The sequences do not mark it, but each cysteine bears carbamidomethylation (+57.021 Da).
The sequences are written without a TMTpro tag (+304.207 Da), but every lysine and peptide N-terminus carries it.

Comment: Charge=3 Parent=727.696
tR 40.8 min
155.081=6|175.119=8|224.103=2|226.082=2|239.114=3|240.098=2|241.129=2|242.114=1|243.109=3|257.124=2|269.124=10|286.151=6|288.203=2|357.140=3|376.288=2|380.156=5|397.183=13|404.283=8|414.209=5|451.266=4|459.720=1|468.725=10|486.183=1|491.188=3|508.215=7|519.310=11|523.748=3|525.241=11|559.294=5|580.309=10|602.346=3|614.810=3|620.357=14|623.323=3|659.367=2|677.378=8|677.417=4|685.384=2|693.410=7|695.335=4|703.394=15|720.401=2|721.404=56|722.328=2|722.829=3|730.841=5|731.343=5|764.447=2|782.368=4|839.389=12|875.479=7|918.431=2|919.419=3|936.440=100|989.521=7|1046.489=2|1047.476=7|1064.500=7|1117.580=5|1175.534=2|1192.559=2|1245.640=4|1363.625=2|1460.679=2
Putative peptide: VDTTPGNQQPGSDEYLR, probability 99%
PTMs: only the fixed ones; Elemental formula: C86[13C]7H146N24[15N]2O34; Calculated mass: 2180.0670 Da; Intensity explained: 86%; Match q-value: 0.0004; Observed mass: 2180.066 Da; Order not fixed by the main ion series: none
Fragment assignments: 175.119 is y1; 288.203 is y2; 451.266 is y3; 580.309 is y4; 695.335 is y5; 782.368 is y6; 839.389 is y7; 936.440 is y8; 468.725 is y8++; 1064.500 is y9; 1192.559 is y10; 1363.625 is y12; 1460.679 is y13; 730.841 is y13++; 404.283 is b1; 519.310 is b2; 620.357 is b3; 721.404 is b4; 875.479 is b6; 989.521 is b7; 1117.580 is b8; 1245.640 is b9; 918.431 is y8-H2O; 919.419 is y8-NH3; 459.720 is y8-H2O++; 1046.489 is y9-H2O; 1047.476 is y9-NH3; 523.748 is y9-H2O++; 1175.534 is y10-NH3; 722.328 is y13-NH3++; 602.346 is b3-H2O; 703.394 is b4-H2O; 376.288 is a1; 693.410 is a4; 155.081 is int. PG; 224.103 is int. PGS-H2O; 242.114 is int. PGS; 243.109 is int. NQ; 257.124 is int. QQ; 269.124 is int. PGN; 357.140 is int. PGSD; 397.183 is int. PGNQ; 486.183 is int. PGSDE; 525.241 is int. PGNQQ; 722.829 is y13-NH3++ iso1; 731.343 is y13++ iso1

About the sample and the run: Sample origin: Mus musculus. Experimental condition: extract: streptavidin-enriched biotinylated proteins; fraction: fraction 2. The sample was digested using trypsin. Spectra were acquired by HCD fragmentation.